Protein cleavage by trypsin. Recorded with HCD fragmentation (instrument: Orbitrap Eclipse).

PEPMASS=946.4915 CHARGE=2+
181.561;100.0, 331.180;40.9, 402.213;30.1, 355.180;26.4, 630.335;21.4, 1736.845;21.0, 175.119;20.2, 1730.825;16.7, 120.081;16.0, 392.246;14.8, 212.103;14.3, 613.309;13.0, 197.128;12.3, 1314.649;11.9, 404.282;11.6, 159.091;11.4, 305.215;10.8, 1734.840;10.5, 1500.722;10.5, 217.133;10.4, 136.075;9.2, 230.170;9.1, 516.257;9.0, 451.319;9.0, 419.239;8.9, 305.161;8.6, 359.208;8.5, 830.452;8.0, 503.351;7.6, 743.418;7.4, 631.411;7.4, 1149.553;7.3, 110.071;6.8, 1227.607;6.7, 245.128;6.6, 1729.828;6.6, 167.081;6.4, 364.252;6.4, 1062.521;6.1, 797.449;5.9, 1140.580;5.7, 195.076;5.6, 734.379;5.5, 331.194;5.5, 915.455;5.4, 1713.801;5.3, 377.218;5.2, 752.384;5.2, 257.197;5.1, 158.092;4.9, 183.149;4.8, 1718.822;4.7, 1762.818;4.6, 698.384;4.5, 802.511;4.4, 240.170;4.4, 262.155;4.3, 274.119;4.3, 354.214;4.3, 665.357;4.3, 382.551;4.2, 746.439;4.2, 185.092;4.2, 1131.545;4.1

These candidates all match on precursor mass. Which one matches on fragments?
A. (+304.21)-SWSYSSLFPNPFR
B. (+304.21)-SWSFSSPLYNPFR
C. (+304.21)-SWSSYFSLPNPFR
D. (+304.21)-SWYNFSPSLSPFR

Candidate C. The number of matched b and y ions is 9 for A, 7 for B, 15 for C and 5 for D.

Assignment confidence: 99%
Peak annotations: 175.12 (y_1 +R); 419.24 (y_3 +PF); 630.34 (y_5 +PN); 743.42 (y_6 +L); 830.45 (y_7 +S); 1140.58 (y_9 +YF); 1227.61 (y_10 +S); 1314.65 (y_11 +S); 1500.72 (y_12 +W); 392.25 (b_1 +(+304.21)-S); 665.36 (b_3 +WS); 752.38 (b_4 +S); 915.46 (b_5 +Y); 1062.52 (b_6 +F); 1149.55 (b_7 +S); 158.09 (y_1-17); 305.16 (y_2-17); 402.21 (y_3-17); 516.26 (y_4-17); 613.31 (y_5-17); 734.38 (b_4-18); 1131.55 (b_7-18); 364.25 (a_1); 120.08 (imm(F)); 136.08 (imm(Y)); 159.09 (imm(W)); 305.22 (whole tag)